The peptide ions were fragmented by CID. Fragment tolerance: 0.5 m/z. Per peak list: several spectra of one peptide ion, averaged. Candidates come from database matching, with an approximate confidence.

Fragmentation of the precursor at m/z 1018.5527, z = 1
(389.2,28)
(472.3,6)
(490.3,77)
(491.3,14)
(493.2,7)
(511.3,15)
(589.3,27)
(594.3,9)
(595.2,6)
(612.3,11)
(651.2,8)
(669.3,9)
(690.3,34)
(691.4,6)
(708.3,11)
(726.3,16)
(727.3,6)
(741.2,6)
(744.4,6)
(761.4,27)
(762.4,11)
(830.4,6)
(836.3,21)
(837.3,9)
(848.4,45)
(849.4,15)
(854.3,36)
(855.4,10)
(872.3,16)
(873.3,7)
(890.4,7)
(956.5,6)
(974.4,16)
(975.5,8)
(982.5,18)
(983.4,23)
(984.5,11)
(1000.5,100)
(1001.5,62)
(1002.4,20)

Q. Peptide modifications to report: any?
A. Negative.

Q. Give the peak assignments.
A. 389.2 -> y4+, 490.3 -> y5+, 491.3 -> y5+ 13C, 511.3 -> b6-H2O+, 589.3 -> y6+, 612.3 -> b7-H2O+, 669.3 -> b8-H2O+, 690.3 -> y7+, 691.4 -> y7+ 13C, 726.3 -> b9-H2O+, 727.3 -> b9-H2O+ 13C, 761.4 -> y8+, 762.4 -> y8+ 13C, 848.4 -> y9+, 849.4 -> y9+ 13C, 854.3 -> b10-H2O+, 855.4 -> b10-H2O+ 13C, 872.3 -> b10+, 873.3 -> b10+ 13C, 1000.5 -> p-H2O+

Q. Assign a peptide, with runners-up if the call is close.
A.
1. GLSATVTGGQK (confidence 99%)

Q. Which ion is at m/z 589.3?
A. The identity of the m/z 589.3 peak is y6+: the last 6 residues (VTGGQK), charge 1+.

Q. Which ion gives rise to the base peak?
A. It is p-H2O+ at m/z 1000.5: the whole peptide after loss of water.

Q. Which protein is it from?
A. Myelin proteolipid protein (Plp1, P60203), residues 112 to 122.

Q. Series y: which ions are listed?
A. y4, y5, y6, y7, y8 and y9.